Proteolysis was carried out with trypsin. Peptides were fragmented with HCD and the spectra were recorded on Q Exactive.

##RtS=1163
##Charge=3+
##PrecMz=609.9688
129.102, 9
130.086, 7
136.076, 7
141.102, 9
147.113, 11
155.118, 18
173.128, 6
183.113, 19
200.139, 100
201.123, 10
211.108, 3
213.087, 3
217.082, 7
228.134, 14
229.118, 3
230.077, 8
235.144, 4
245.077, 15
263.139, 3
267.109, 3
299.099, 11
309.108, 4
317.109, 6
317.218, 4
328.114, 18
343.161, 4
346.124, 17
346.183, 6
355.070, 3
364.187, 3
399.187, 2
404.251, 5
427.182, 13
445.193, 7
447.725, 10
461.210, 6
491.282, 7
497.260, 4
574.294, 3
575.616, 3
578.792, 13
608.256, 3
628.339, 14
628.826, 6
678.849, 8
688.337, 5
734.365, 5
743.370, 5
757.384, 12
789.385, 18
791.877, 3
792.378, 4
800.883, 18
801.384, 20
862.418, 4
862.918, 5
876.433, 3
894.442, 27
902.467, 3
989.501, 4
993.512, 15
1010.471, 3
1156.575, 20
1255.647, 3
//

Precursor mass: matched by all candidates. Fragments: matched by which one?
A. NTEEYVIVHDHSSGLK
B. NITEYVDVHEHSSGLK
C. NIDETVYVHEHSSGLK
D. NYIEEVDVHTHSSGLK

The answer is C.

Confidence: 99%
Peak annotations: 147.113 y1, 317.218 y3, 404.251 y4, 491.282 y5, 628.339 y6, 757.384 y7, 894.442 y8, 447.725 y8 2+, 993.512 y9, 497.260 y9 2+, 1156.575 y10, 578.792 y10 2+, 1255.647 y11, 678.849 y12 2+, 743.370 y13 2+, 800.883 y14 2+, 228.134 b2, 343.161 b3, 129.102 y1-H2O, 130.086 y1-NH3, 876.433 y8-H2O, 734.365 y13-H2O 2+, 791.877 y14-H2O 2+, 792.378 y14-NH3 2+, 211.108 b2-NH3, 200.139 a2, 173.128 internal TV-CO, 183.113 internal TV-H2O, 201.123 internal TV, 217.082 internal DE-CO, 229.118 internal ID, 235.144 internal VY-CO, 245.077 internal DE, 263.139 internal VY, 267.109 internal HE, 328.114 internal DET-H2O, 346.124 internal DET, 364.187 internal TVY, 445.193 internal DETV, 136.076 immonium Y, 801.384 y14 2+ isotope
Likely also present: DNSITNIDNGR, charge 2, m/z 609.79; its peaks: 230.077 b2, 317.109 b3, 346.183 y3, 461.210 y4, 574.294 y5, 688.337 y6, 789.385 y7, 902.467 y8, 989.501 y9